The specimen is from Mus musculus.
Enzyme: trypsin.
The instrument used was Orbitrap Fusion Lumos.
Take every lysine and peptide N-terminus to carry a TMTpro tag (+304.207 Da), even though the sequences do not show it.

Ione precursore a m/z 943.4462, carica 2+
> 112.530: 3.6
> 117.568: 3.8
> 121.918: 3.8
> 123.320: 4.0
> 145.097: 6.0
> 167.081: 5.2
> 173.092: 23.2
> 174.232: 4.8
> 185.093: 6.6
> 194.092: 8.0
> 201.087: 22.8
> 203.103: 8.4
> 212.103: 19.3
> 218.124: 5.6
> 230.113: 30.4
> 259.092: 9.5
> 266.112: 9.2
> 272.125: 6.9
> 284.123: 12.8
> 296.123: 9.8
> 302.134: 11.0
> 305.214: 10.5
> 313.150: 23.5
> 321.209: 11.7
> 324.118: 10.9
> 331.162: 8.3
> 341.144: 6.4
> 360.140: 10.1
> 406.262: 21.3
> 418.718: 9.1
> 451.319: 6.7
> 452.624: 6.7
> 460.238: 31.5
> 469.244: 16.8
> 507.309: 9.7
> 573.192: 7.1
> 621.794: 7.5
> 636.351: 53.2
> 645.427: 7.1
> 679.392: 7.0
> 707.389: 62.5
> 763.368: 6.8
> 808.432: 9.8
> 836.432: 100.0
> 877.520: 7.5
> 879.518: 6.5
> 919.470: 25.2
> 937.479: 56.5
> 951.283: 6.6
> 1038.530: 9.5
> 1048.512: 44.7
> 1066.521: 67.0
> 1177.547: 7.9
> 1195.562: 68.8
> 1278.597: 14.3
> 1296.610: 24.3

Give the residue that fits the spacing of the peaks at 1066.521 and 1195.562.
The peaks are 129.041 apart, matching glutamate (E) with residue mass 129.043.

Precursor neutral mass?
It is 1884.878 Da, since (m/z − 1.00728) × 2 gives that value.

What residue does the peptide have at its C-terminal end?
It is alanine (A).

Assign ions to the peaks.
406.262: b1 +T; 507.309: b2 +T; 636.351: b3 +E; 707.389: b4 +A; 836.432: b5 +E; 937.479: b6 +T; 1066.521: b7 +E; 1195.562: b8 +E; 1296.610: b9 +T; 272.125: y3-H2O; 919.470: b6-H2O; 1048.512: b7-H2O; 1177.547: b8-H2O; 1278.597: b9-H2O; 679.392: a4; 808.432: a5; 1038.530: a7; 145.097: int(TA-CO); 173.092: int(TA); 201.087: int(EA); 212.103: int(TQ-H2O); 230.113: int(TQ); 259.092: int(EE); 284.123: int(TEA-H2O); 302.134: int(TEA); 313.150: int(TQT-H2O); 331.162: int(TQT); 360.140: int(ETE); 305.214: tag ion

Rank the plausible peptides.
TTEAETEETQTAEAA
How sure: 99%

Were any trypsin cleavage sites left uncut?
No site was missed.

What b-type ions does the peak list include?
b1, b2, b3, b4, b5, b6, b7, b8 and b9.

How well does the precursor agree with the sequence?
The mass error is +0.9 ppm, as the calculated m/z is 943.4453.

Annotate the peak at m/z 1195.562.
That peak, m/z 1195.562, is b8: the first 8 residues (TTEAETEE), charge 1+.